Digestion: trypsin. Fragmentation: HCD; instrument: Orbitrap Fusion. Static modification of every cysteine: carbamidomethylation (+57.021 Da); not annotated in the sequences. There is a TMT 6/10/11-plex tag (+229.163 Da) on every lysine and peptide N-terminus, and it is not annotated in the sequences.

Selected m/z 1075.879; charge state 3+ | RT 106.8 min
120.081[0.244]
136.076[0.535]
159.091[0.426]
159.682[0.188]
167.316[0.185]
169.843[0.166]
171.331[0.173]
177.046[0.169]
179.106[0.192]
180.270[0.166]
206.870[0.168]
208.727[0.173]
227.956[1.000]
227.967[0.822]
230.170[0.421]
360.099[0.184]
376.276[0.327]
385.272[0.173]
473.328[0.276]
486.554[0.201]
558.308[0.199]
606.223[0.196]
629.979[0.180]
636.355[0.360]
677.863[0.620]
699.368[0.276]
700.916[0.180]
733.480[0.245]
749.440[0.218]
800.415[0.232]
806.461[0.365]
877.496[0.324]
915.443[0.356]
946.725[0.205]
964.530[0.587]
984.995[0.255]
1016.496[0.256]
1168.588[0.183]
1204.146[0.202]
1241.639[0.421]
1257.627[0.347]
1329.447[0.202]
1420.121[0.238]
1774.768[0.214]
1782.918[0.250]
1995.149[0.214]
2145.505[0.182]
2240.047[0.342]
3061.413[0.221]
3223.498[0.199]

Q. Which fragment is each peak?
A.
y1 376.28
y3 699.37
y4 800.42
y5 915.44
y6 1016.50
y9 1257.63
b4 636.36
b5 749.44
b6 806.46
b7 877.50
b8 964.53
b10 1241.64
b15 1782.92
y8-H2O 1168.59
imm. F 120.08
imm. Y 136.08
imm. W 159.09
tag ion 230.17

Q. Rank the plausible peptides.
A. FGTTLGASYNLEDALWAGLTDTYCK 0.99